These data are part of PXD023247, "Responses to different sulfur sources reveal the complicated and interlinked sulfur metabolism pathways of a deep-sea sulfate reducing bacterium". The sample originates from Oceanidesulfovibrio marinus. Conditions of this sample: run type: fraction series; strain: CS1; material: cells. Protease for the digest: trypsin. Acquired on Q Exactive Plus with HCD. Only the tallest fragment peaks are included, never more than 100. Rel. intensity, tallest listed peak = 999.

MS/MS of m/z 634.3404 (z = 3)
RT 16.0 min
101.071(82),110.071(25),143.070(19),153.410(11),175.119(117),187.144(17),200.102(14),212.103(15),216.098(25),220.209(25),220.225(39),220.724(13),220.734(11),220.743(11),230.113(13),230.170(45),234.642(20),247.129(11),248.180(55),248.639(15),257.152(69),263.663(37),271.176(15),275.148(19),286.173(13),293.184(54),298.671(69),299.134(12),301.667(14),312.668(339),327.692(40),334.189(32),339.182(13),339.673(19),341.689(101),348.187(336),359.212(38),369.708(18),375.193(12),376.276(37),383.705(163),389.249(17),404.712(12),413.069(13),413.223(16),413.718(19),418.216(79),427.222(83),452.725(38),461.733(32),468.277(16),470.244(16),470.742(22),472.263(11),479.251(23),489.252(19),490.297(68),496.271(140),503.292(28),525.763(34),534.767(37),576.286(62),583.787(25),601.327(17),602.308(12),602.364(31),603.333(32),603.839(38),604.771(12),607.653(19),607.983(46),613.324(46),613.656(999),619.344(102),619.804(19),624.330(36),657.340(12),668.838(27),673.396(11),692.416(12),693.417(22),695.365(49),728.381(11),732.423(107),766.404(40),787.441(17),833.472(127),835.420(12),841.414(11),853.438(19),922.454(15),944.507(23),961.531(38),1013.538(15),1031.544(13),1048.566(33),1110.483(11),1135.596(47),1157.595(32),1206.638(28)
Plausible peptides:
1. (tmt)-EHQAASSQTIETTIR (prob. 0.90)
Chemical formula: C76[13C]4H134N23[15N]O29 | Calculated monoisotopic mass: 1899.9853 Da | Matched intensity: 52% | Cleavages seen: 13 of 14
Fragment matches:
b3²⁺ 312.668
b4²⁺ 348.187
b5²⁺ 383.705
b2 496.271
y7 833.472
y1 175.119
y6 732.423
y5 619.344
b6²⁺ 427.222
Imm-Q 101.071
b6-H2O²⁺ 418.216
y4 490.297
b9-H2O²⁺ 576.286
b4 695.365
y10 1135.596
whole tag 230.170
b5 766.404
y8 961.531
b1 359.212
b8²⁺ 534.767
b3 624.330
b8-H2O²⁺ 525.763
y9 1048.566
b7-H2O²⁺ 461.733
y11 1206.638
int(SQ) 216.098
Imm-H 110.071
y8-NH3 944.507
b7²⁺ 470.742
b4-NH3²⁺ 339.673
b6 853.438
y3 389.249
y5-H2O 601.327
a2 468.277
b7-H2O 922.454
y2-NH3 271.176
int(QT-H2O) 212.103
b2²⁺ 248.639
int(QA) 200.102
int(QT) 230.113
y9-NH3 1031.544
b4-H2O²⁺ 339.182
b5-NH3²⁺ 375.193
b6-H2O 835.420
y8-H2O²⁺ 472.263